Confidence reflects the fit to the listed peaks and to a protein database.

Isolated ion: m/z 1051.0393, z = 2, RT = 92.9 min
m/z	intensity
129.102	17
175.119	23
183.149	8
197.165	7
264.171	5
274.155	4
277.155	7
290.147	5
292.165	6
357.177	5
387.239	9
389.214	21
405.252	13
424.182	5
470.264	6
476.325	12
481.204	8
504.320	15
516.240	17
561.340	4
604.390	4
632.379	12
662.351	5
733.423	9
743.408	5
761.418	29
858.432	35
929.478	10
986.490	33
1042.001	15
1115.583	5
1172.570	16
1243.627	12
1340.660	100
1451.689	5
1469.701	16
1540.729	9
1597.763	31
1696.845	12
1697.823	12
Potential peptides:
1) KYLVGAEPAWGAPGTVDVDR (99%)
PTMs: none; Elemental formula: C95H145N25O29; Theoretical neutral mass: 2100.0640 Da; Explained intensity: 80%; Cleavages seen: 13 of 19; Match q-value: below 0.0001; Observed mass: 2100.064 Da; Stretches of unproven order: K1-Y2, P8-A9, P13-D17
Labelled peaks: y1 (175.119); a2 (264.171); b2-18 (274.155); internal YL (277.155); y2 (290.147); b2 (292.165); internal VGAE (357.177); b3-18 (387.239); y3 (389.214); b3 (405.252); a4 (476.325); b4 (504.320); b5 (561.340); b6 (632.379); a7 (733.423); b7-18 (743.408); b7 (761.418); y8 (858.432); y9 (929.478); y10 (986.490); b10 (1115.583); y11 (1172.570); y13 (1340.660); y14-18 (1451.689); y14 (1469.701); y15 (1540.729); y16 (1597.763); y17 (1696.845)

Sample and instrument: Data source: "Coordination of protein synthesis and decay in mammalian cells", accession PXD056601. Taxon: Mus musculus. The digestion used trypsin. Precursors were fragmented using HCD; instrument: Orbitrap Exploris 480.